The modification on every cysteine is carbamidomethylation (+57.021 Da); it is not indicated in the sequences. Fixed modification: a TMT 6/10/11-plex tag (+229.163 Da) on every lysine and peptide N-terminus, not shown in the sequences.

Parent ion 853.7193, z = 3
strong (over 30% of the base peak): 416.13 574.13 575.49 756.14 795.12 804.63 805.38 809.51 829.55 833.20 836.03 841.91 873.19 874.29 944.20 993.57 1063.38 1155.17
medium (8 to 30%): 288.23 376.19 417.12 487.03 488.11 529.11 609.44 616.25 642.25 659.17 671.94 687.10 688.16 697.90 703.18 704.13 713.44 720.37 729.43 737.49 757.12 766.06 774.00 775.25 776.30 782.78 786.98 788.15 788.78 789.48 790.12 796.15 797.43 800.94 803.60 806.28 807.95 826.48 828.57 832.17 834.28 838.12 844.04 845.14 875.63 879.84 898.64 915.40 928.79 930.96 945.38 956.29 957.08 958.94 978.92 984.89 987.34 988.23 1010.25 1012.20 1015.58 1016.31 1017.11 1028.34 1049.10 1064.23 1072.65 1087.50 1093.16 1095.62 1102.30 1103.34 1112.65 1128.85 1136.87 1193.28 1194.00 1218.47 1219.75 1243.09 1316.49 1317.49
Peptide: WLSASVNDDVDT[Phospho]DEESAQLR (prob. 0.98)
Mods: phosphorylation on T12
Calculated monoisotopic mass: 2558.1377 Da
Explained intensity: 23%
Bonds covered: 13 of 19
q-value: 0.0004
Order not fixed by the main ion series: W1-L2, S5-V6, D11-D13, Q18-R20
Fragment ions: y3 (416.13), y3 13C (417.12), y4 (487.03), b2 (529.11), y5 (574.13), b3 (616.25), y11²⁺ (671.94), b4 (687.10), y6 (703.18), y12²⁺ (729.43), y7 (832.17), b6 (873.19), b14-H3PO4²⁺ (879.84), b14²⁺ (928.79), b15-H3PO4²⁺ (944.20), b7 (987.34), b15²⁺ (993.57), b17-H2O²⁺ or y19-H2O²⁺ (1063.38), y19²⁺ or b17²⁺ (1072.65), b18-H3PO4²⁺ (1087.50), b8 (1102.30), b8 13C (1103.34), b10 (1316.49)

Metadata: Organism of origin: Mus musculus. Conditions of this sample: strain: Collaborative Cross strains (mixed in multiplex); material: liver; treatment: fasted 6 hours; extract: Fe-NTA phosphopeptide enrichment; multiplexed samples: male and female mice of 58 Collaborative Cross strains plus pooled reference. The digesting enzyme was trypsin. The technique used to fragment the peptides was CID. Low-resolution MS/MS; allow 0.5 m/z on fragment masses.